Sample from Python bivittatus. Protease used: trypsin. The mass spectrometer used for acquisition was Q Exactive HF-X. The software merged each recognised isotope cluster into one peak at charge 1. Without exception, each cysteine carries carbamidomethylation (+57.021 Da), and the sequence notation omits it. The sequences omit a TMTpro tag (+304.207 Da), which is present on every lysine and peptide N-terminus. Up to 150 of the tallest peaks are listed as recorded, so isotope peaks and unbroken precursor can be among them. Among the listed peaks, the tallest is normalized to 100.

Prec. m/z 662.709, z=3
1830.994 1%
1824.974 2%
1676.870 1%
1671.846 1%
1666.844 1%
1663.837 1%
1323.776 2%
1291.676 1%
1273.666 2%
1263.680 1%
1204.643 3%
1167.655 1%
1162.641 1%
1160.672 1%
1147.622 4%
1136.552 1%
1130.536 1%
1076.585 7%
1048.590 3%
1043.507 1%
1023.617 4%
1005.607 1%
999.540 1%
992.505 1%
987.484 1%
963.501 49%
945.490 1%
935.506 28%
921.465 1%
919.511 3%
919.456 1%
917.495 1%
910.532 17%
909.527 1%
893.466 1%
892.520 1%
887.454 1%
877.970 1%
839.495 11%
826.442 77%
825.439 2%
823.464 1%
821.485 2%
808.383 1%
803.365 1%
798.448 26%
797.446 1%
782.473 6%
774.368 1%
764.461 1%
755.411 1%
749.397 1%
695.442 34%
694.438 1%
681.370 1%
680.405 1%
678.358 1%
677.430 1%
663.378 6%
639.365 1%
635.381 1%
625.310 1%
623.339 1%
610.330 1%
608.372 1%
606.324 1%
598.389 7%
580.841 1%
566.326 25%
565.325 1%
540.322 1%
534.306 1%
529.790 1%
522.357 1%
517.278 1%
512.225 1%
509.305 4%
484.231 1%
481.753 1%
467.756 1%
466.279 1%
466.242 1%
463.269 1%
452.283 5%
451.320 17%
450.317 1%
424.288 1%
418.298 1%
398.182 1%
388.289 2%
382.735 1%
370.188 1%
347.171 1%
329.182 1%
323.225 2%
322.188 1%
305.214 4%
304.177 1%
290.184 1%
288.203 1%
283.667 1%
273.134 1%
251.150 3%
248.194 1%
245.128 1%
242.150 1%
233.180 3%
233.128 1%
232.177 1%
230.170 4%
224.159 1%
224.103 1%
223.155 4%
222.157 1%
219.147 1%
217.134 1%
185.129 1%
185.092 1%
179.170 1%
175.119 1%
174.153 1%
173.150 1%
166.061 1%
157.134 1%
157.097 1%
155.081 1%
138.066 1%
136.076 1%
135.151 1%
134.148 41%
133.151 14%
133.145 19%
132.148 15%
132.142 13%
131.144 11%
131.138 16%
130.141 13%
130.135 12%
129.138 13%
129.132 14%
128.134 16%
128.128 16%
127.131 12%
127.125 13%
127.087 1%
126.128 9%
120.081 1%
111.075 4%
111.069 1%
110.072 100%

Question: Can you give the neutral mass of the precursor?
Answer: A neutral mass of 1985.105 Da follows from (m/z − 1.00728) × 3.

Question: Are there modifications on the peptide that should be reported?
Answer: No.

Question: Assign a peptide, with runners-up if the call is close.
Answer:
1. FGGPYHIAGSPFK (99%)

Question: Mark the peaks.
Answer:
immonium H 110.072
immonium H iso1 111.075
immonium F 120.081
reporter 126.128
int GP-CO 127.087
reporter 127.125
reporter 127.131
reporter 128.128
reporter 128.134
reporter 129.132
reporter 129.138
reporter 130.135
reporter 130.141
reporter 131.138
reporter 131.144
reporter 132.142
reporter 132.148
reporter 133.145
reporter 133.151
reporter 134.148
reporter 135.151
immonium Y 136.076
int GP 155.081
int SP-CO 157.097
int IA-CO 157.134
int SP 185.092
int IA 185.129
int PF-CO 217.134
int HI-CO 223.155
int HI-CO iso1 224.159
int IAG 242.150
int PF 245.128
int HI 251.150
intact tag 305.214
int HIA 322.188
int IAGS 329.182
y4-H2O++ 382.735
int PYH 398.182
a1+ 424.288
y1+ 451.320
b1+ 452.283
b2+ 509.305
b7-H2O++ 529.790
b3+ 566.326
y8++ 580.841
y2+ 598.389
y3-H2O+ 677.430
y3+ 695.442
y4-H2O+ 764.461
y4+ 782.473
a5+ 798.448
y5-H2O+ 821.485
b5+ 826.442
y5+ 839.495
y6-H2O+ 892.520
y6+ 910.532
a6+ 935.506
b6-H2O+ 945.490
b6+ 963.501
y7-H2O+ 1005.607
y7+ 1023.617
a7+ 1048.590
b7+ 1076.585
b8+ 1147.622
y8+ 1160.672
b9+ 1204.643
a10+ 1263.680
b10-H2O+ 1273.666
b10+ 1291.676

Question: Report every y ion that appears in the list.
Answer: y1, y2, y3, y4, y5, y6, y7 and y8.

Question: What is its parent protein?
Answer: Filamin-A isoform X1 (FLNA, A0A9F2N943), residues 2509 to 2521.

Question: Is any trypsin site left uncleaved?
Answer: Count: 0.

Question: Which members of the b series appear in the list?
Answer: b1, b2, b3, b5, b6, b7, b8, b9 and b10.